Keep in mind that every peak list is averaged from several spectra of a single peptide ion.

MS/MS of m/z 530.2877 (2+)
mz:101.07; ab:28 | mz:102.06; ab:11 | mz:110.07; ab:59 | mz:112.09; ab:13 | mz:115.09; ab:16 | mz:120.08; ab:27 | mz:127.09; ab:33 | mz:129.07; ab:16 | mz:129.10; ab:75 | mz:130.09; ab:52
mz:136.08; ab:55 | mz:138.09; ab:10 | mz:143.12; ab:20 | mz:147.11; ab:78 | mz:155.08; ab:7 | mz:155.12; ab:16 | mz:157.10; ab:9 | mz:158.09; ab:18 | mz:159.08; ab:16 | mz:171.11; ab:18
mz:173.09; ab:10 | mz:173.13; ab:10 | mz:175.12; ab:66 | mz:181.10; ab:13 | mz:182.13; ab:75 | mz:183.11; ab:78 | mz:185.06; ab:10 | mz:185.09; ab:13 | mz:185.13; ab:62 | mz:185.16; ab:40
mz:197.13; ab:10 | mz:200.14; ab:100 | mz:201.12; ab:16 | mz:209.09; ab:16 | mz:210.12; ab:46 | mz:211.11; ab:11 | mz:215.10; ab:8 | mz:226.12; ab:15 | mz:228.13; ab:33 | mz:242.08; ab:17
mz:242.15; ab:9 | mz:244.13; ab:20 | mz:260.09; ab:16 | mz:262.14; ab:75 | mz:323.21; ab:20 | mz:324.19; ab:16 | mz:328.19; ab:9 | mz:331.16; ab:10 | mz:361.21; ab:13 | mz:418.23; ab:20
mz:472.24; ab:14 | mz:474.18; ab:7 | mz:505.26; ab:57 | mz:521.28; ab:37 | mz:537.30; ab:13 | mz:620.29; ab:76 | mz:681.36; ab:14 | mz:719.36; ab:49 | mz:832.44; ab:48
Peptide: QVLVDSGVDK (prob. 99%)
Share of listed intensity explained: 54% | Cleavages seen: 8 of 9 | Stretches of unproven order: Q1-V2
Interpreted peaks: 200.14 (a_2); 147.11 (y_1); 620.29 (y_6); 262.14 (y_2); 129.10 (y_1-H2O); 505.26 (y_5); 130.09 (y_1-NH3); 719.36 (y_7); 832.44 (y_8); 210.12 (b_2-H2O); 521.28 (precursor-H2O²⁺); 228.13 (b_2); 101.07 (a_1); 244.13 (y_2-H2O); 323.21 (b_3-H2O); 418.23 (y_4); 242.08 (internal DSG-H2O); 324.19 (b_3-NH3); 260.09 (internal DSG); 681.36 (b_7-H2O); 361.21 (y_3); 537.30 (b_5-H2O); 211.11 (b_2-NH3); 328.19 (internal LVD); 157.10 (internal GV); 215.10 (internal VD)

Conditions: The sample is from Escherichia coli. Fragment ions were generated by HCD.